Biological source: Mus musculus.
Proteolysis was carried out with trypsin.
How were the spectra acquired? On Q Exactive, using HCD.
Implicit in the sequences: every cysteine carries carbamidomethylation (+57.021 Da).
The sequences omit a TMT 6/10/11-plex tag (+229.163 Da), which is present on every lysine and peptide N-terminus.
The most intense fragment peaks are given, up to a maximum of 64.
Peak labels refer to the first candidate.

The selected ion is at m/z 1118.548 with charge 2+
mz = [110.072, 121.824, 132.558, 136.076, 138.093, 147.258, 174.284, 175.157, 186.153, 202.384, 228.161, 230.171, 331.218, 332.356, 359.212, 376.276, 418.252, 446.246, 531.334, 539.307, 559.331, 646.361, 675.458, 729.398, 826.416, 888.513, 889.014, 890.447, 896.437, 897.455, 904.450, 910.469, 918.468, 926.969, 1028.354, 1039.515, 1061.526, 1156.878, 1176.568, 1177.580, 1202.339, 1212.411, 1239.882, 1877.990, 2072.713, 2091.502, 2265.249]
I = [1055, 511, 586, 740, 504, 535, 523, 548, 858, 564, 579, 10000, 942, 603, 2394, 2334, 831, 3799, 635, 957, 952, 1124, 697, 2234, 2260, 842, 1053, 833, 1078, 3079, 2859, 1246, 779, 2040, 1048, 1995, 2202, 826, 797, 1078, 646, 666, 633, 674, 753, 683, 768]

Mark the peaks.
y1 = 376.276 | y2 = 539.307 | y5 = 826.416 | y6 = 897.455 | b1 = 359.212 | b2 = 446.246 | b3 = 559.331 | b4 = 646.361 | b6 = 910.469 | b7 = 1039.515 | b8 = 1176.568 | b5-H2O = 729.398 | a1 = 331.218 | a2 = 418.252 | a3 = 531.334 | H immonium = 110.072 | Y immonium = 136.076 | whole tag = 230.171 | b8 13C = 1177.580

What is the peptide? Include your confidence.
ESLSTYEHYASAEM[Dioxidation]K 0.90

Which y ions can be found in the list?
y1, y2, y5 and y6.

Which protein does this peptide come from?
Titin (Ttn, A2ASS6), residues 34312 to 34326.

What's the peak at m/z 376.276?
The ion y1 gives the peak at m/z 376.276; it corresponds to the last residue (K), charge 1+.